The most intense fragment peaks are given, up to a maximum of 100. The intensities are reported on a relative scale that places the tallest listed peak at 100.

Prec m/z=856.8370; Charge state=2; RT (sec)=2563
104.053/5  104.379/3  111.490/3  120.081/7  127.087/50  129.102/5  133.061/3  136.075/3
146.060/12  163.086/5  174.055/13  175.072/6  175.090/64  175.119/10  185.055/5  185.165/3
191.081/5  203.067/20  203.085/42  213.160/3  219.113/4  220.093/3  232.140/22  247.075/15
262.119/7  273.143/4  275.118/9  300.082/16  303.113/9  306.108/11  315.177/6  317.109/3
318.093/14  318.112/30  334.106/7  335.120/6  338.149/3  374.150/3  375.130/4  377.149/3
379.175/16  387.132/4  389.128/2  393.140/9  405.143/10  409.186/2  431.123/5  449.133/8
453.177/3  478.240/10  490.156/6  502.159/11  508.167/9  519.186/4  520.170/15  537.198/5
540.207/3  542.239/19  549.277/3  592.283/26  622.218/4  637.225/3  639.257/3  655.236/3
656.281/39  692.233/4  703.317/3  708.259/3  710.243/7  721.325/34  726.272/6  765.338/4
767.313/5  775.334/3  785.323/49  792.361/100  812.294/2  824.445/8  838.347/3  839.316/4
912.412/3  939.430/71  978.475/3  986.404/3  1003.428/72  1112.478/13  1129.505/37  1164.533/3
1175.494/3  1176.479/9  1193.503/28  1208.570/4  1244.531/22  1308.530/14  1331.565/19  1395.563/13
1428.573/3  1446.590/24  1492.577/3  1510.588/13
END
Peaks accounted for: imm(M) (104.053), imm(F) (120.081), imm(Y) (136.075), internal DS-CO (175.072), a2 (175.090), y1 (175.119), internal DS-H2O (185.055), internal DS (203.067), b2 (203.085), internal FA (219.113), y2 (232.140), internal MD (247.075), internal DSD-H2O (300.082), internal DW(+3.99) (306.108), y3-CH4SO (315.177), internal DSD (318.093), b3 (318.112), internal MDS (334.106), internal W(+3.99)F (338.149), internal SDW(+3.99)-H2O (375.130), a4 (377.149), y3 (379.175), b4-H2O (387.132), internal SDW(+3.99) (393.140), b4 (405.143), internal W(+3.99)FA (409.186), internal MDSD (449.133), internal DW(+3.99)F (453.177), y4-CH4SO (478.240), b5-H2O (502.159), internal DSDW(+3.99) (508.167), b5 (520.170), internal SDW(+3.99)F (540.207), y4 (542.239), y5-CH4SO (592.283), y5-NH3 (639.257), y5 (656.281), b6-H2O (692.233), b6 (710.243), y6-CH4SO (721.325), y6-H2O (767.313), y6 (785.323), y7-CH4SO (792.361), y7-H2O (838.347), y8-CH4SO (939.430), y8-NH3 (986.404), y8 (1003.428), y9-CH4SO (1129.505), y9-H2O (1175.494), y9-NH3 (1176.479), y9 (1193.503), y10-CH4SO (1244.531), y10 (1308.530), y11-CH4SO (1331.565), y11 (1395.563), y12-CH4SO (1446.590), y12-H2O (1492.577), y12 (1510.588)
Top hit: AMDSDW(+3.99)FAENYM(+15.99)GR (90%)
Modified residues: oxidation to kynurenine on W6 and oxidation on M12
Elemental formula: C72H101N19O26S2
Calculated mass: 1711.6607 Da
Error: -0.7 ppm
Intensity explained: 81%
Bond coverage: 11 of 13
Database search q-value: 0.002
Protein: Trifunctional enzyme subunit beta, mitochondrial (HADHB, P55084)
Observed mass: 1711.659 Da

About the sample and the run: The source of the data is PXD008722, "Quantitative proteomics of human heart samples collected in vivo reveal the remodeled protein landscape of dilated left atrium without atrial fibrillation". This one is from Homo sapiens. The sample: material: right atrium biopsy; clinical group: mitral valve regurgitation; fraction: 2. Proteolysis was carried out with trypsin. Which instrument and fragmentation? Q Exactive and HCD.